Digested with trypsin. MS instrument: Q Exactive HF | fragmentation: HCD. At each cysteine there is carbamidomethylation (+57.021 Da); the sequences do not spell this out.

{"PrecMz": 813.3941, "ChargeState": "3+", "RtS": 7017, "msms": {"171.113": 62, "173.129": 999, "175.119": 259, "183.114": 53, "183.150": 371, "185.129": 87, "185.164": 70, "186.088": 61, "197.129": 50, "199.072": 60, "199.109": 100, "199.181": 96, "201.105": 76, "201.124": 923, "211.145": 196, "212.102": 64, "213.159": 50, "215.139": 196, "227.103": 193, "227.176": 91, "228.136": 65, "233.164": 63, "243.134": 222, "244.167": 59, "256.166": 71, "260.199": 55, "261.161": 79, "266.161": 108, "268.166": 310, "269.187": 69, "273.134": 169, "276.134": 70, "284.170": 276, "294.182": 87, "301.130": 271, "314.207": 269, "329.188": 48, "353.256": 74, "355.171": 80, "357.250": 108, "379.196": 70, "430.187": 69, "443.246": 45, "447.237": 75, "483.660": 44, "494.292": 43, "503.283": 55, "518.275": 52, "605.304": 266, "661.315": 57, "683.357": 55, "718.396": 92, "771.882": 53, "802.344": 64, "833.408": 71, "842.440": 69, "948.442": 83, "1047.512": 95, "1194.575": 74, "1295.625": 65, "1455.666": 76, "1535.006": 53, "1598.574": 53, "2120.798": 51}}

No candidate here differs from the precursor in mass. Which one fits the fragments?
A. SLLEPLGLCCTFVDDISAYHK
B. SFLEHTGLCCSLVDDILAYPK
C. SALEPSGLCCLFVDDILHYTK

Option: A; peptide: SLLEPLGLCCTFVDDISAYHK.

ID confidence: 99%
Marked peaks: LG internal 171.113, a2 173.129, b2-H2O 183.114, PL-CO internal 183.150, EP-CO internal 199.109, LL-CO internal 199.181, b2 201.124, PL internal 211.145, LE-CO internal 215.139, EP internal 227.103, LL internal 227.176, LE internal 243.134, y2-H2O 266.161, PLG internal 268.166, YH-CO internal 273.134, y2 284.170, YH internal 301.130, b3 314.207, b4 443.246, y3 447.237, y4 518.275, y5 605.304, y6 718.396, y7 833.408, y8 948.442, y9 1047.512, y10 1194.575, y11 1295.625, y12 1455.666